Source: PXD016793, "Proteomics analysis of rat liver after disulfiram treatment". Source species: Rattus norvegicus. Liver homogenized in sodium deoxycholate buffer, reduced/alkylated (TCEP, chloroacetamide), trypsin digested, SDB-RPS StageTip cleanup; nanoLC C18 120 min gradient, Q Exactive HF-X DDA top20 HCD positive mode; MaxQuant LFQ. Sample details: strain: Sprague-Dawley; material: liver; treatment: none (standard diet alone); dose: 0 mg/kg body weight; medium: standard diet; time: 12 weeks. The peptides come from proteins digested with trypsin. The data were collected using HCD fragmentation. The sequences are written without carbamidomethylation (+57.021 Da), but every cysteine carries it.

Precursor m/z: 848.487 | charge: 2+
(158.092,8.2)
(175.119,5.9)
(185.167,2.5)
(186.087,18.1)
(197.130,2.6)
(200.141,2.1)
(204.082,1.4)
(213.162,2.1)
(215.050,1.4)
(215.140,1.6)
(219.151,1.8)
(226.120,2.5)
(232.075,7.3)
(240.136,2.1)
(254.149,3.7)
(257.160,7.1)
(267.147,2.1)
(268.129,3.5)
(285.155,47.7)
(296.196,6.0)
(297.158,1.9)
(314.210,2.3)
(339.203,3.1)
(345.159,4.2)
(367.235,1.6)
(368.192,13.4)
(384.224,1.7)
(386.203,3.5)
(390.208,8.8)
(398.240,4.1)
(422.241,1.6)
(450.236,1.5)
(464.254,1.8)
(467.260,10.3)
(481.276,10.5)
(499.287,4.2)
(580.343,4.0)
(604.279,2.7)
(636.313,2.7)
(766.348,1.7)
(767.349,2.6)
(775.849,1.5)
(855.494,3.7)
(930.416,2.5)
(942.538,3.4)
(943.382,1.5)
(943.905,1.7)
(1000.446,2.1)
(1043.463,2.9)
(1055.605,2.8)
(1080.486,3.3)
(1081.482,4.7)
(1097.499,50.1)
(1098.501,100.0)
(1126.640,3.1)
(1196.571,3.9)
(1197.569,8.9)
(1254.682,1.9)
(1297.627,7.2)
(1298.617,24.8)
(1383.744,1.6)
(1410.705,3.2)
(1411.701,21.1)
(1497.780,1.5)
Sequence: AKLEQALSPEVLELR
Probability: 90%
Chemical formula: C75H130N20O24; Intensity explained: 8%; Cleavages seen: 8 of 14; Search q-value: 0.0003; Protein: BolA-like protein 1 (Bola1, A0A8I6AAH7); Taxon: Rattus norvegicus; Stretches of unproven order: A1-K2, P9-L14
Labelled peaks:
- y1, 175.12
- y7, 855.49
- y8, 942.54
- y9, 1055.61
- y10, 1126.64
- y11, 1254.68
- y12, 1383.74
- b2, 200.14
- y1-NH3, 158.09
- b3-NH3, 296.20
Looks chimeric with: NAVITVPAYFNDSQR, 2+, precursor 847.93. Ions: b2 186.09, b3 285.16, y3 390.21, b4 398.24, b5 499.29, y6 766.35, y8 1000.45, y9 1097.50, y10 1196.57, y12 1410.71